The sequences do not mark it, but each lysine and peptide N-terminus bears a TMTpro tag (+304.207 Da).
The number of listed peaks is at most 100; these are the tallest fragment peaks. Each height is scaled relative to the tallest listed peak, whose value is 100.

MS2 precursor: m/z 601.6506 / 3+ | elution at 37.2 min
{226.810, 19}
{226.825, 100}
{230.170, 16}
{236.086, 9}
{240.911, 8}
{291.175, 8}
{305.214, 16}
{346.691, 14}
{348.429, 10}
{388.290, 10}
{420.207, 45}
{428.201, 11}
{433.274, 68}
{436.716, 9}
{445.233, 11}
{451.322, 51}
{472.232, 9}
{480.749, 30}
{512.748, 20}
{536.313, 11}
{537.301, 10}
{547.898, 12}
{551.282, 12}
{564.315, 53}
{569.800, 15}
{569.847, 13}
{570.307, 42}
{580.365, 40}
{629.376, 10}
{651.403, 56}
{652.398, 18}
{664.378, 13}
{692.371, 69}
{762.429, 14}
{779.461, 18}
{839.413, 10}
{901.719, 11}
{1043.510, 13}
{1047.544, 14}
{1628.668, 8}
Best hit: QMQM(ox)NAQAEK, probability 0.99
Mods: oxidation on M4; Formula: C62[13C]14H129N17[15N]4O24S2; Precursor error: -0.7 ppm; Bonds covered: 8 of 9; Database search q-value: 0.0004; Residues the ladder does not order: N5-A6
Fragment ions:
* 305.214 = intact tag
* 433.274 = b1
* 451.322 = y1
* 564.315 = b2
* 580.365 = y2
* 651.403 = y3
* 664.378 = a3
* 692.371 = b3
* 762.429 = y4-NH3
* 779.461 = y4
* 839.413 = b4

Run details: Protein cleavage by trypsin. Source instrument: Orbitrap Fusion Lumos.